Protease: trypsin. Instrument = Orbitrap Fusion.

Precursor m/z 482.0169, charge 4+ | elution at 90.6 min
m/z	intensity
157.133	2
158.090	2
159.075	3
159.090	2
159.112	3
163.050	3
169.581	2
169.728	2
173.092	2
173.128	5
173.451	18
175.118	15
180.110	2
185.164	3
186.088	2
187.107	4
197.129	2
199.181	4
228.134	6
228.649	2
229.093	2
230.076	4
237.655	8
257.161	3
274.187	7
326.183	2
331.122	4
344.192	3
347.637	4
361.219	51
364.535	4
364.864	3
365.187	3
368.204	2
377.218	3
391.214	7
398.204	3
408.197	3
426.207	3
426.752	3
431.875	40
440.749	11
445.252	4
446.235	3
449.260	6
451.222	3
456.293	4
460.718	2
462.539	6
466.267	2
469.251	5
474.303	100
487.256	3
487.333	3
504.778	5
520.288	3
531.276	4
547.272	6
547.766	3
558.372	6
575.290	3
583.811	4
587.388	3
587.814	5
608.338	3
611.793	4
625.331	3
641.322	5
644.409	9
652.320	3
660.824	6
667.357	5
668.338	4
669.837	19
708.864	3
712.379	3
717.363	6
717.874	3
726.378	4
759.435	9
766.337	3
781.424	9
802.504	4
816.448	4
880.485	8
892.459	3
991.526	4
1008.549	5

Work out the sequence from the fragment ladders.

The precursor appears at m/z 482.0169 with charge 4+; its neutral mass is 1924.038 Da.

Reading the y ions from the C-terminus, with water plus a proton (19.018) as the start:
y1 175.118: +156.100 = R
y2 274.187: +99.069 = V
y3 361.219: +87.032 = S
y4 474.303: +113.084 = L/I
y5 587.388: +113.085 = L/I
y6 644.409: +57.021 = G
y7 759.435: +115.026 = D
y8 816.448: +57.013 = G
MH+ minus the last y ion: 1108.60 = a gap, not read here

The b series goes from the N-terminus, and its starting value is a proton (1.007):
b(n) 668.338: +667.331 = a gap, not read here
b(n) 781.424: +113.086 = L/I
b(n) 880.485: +99.061 = V
b(n) 1008.549: +128.064 = Q

Joining the ladders at b 1008.549 and y 816.448: 101.06 = T

Together the steps give [667.331]LVQTGDGLLSVR, with each open stretch written as its mass. Mass does not tell L from I, so L stands for either.

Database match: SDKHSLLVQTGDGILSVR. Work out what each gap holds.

SDKHSL weighs 667.329, for the gap of 667.331.
The whole peptide comes to 1924.038 Da, against 1924.038 measured.

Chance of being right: 99%
Ion assignments: y1-NH3 = 158.090, int. TG = 159.075, int. SV-CO = 159.112, y1 = 175.118, int. SV = 187.107, int. VQ = 228.134, y4-H2O^2 = 228.649, int. GDG = 230.076, y4^2 = 237.655, y2-NH3 = 257.161, y2 = 274.187, int. TGDG = 331.122, y3-NH3 = 344.192, y3 = 361.219, b7^2 = 391.214, b8^2 = 440.749, y4-H2O = 456.293, y4 = 474.303, b9^2 = 504.778, b11-NH3^2 = 575.290, b11^2 = 583.811, y5 = 587.388, b12^2 = 641.322, y6 = 644.409, b13-H2O^2 = 660.824, b6 = 668.338, b13^2 = 669.837, b14-H2O^2 = 717.363, b14-NH3^2 = 717.874, b14^2 = 726.378, y7 = 759.435, b7 = 781.424, y8 = 816.448, b8 = 880.485, b9-NH3 = 991.526, b9 = 1008.549